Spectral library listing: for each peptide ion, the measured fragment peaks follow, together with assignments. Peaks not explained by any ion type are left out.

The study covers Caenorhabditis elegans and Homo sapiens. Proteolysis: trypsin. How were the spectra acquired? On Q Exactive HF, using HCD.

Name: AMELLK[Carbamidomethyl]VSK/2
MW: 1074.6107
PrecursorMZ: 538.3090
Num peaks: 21
84.044 9 imm E-H2O
84.081 50 imm K-NH3
86.096 40 imm L/I
101.108 4 imm K
102.055 10 imm E
104.053 14 imm M
129.102 73 y1-H2O
130.086 19 y1-NH3
147.112 33 y1
175.090 100 a2
203.084 43 b2
234.143 13 y2
332.127 21 b3
333.213 11 y3
398.275 4 internal-LK[Carbamidomethyl]V
511.356 4 internal-LLK[Carbamidomethyl]V
518.328 19 y4
631.411 24 y5
744.500 21 y6
855.525 6 y7-H2O
873.540 23 y7
Conf.: 0.90

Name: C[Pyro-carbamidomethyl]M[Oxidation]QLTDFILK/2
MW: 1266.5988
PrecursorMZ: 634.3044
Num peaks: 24
101.071 42 imm Q
120.081 87 imm F
129.102 59 y1-H2O
130.086 47 y1-NH3
147.113 76 y1
197.128 18 internal-LT-H2O
215.139 10 internal-LT
227.048 41 b2-CH4SO
260.197 62 y2
263.052 8 a2
263.104 10 internal-DF
291.046 100 b2
355.107 21 b3-CH4SO
364.150 31 internal-TDF
373.279 13 y3
376.185 11 internal-DFI
391.108 11 a3
419.104 84 b3
477.236 28 internal-LTDF
520.352 19 y4
532.183 9 b4
615.222 12 b5-H2O
736.420 72 y6
849.506 16 y7
Conf.: 0.90